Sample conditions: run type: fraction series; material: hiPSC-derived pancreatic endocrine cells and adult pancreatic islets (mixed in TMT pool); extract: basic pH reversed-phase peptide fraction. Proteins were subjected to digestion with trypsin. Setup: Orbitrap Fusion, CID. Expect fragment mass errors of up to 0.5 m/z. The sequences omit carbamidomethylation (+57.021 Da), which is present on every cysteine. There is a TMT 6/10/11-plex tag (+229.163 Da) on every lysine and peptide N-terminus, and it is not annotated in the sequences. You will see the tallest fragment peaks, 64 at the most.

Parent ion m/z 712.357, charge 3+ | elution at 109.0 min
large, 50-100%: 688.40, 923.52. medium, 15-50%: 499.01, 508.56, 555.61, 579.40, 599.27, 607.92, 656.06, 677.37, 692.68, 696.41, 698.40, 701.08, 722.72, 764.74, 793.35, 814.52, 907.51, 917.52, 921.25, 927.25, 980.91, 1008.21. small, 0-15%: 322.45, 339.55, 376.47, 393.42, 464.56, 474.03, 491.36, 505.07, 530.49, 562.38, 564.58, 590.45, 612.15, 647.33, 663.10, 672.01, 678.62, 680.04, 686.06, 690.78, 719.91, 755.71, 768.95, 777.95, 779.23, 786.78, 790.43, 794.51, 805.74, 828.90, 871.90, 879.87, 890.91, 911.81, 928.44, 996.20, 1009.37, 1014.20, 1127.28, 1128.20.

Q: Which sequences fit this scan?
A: SYVQGYSLSQADVDAFR (prob. 0.99)

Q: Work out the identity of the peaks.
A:
  393.42 y3
  505.07 y9 2+
  508.56 y4
  555.61 b8-H2O 2+
  564.58 b8 2+
  579.40 b3
  607.92 b9 2+
  663.10 b10-H2O 2+
  672.01 b10 2+
  677.37 y12-H2O 2+
  698.40 b11-H2O 2+
  779.23 y14 2+
  793.35 y7
  794.51 y7 iso1
  814.52 b13 2+
  871.90 b14 2+
  907.51 b15 2+
  980.91 b16 2+